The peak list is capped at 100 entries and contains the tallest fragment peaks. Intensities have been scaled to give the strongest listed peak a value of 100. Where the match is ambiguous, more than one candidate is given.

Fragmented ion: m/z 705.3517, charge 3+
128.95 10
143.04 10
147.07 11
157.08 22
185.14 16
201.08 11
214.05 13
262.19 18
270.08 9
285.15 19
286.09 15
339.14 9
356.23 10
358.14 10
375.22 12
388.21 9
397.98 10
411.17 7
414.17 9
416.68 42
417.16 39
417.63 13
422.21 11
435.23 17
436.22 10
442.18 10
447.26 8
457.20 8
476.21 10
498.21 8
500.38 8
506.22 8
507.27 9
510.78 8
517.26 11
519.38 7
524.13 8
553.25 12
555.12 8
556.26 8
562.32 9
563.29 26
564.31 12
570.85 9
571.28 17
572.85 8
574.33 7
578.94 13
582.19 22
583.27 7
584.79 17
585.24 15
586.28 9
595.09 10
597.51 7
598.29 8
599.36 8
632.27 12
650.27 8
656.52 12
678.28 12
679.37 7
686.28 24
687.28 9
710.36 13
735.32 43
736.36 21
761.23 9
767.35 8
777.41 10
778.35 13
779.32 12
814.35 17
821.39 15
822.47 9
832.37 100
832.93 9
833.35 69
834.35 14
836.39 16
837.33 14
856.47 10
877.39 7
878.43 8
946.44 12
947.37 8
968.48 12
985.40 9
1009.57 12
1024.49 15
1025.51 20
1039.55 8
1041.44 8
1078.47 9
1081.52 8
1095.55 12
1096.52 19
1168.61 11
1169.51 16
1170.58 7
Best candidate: ALIHFKEEAENPGDSTLDK
Estimated probability: 0.99
PTMs: none | Formula: C92H144N24O33 | From protein: Thioredoxin domain (Tery_2864, Q110N7) | Species: Trichodesmium erythraeum
Labelled peaks: y1 = 147.07, a2 = 157.08, b2 = 185.14, y2 = 262.19, y3-NH3 = 358.14, y3 = 375.22, y8^2+ = 416.68, b4 = 435.23, y4 = 476.21, y5 = 563.29, b10^2+ = 584.79, y6 = 678.28, b6 = 710.36, y7 = 735.32, y7 isotope = 736.36, y8-H2O = 814.35, b7-H2O = 821.39, b7-H2O isotope = 822.47, y8 = 832.37, y9 = 946.44, y9 isotope = 947.37, b8 = 968.48, b9 = 1039.55, b10 = 1168.61

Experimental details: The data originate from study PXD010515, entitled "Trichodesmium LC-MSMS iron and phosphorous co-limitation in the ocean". Sampled organism(s): Trichodesmium erythraeum IMS101. Recorded for this sample: strain: IMS101. Cleaved with trypsin. Acquired on Orbitrap Fusion. MS2 resolution: low (0.5 m/z tolerance).